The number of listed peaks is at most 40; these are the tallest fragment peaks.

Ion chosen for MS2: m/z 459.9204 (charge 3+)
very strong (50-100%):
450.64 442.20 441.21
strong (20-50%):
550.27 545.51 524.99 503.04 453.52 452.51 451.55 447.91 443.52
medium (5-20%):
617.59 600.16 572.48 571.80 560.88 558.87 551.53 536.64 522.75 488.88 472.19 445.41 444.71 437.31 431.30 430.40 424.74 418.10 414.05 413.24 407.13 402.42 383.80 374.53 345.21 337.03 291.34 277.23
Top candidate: GSIDVVILDPHGR (high)
Monoisotopic mass: 1376.7412 Da | Matched intensity: 22% | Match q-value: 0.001 | Measured neutral mass: 1376.739 Da | Stretches of unproven order: D4-V5, V6-R13
Marked peaks:
m/z 453.52: y8++
m/z 560.88: y10++
m/z 617.59: y11++
m/z 441.21: y12+++
m/z 472.19: b5
m/z 447.91: b9-H2O++

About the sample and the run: The sample comes from Magallana gigas. Experimental condition: material: gill mitochondria. Digestion enzyme: trypsin. The technique used to fragment the peptides was CID. Fragment tolerance: 0.5 m/z.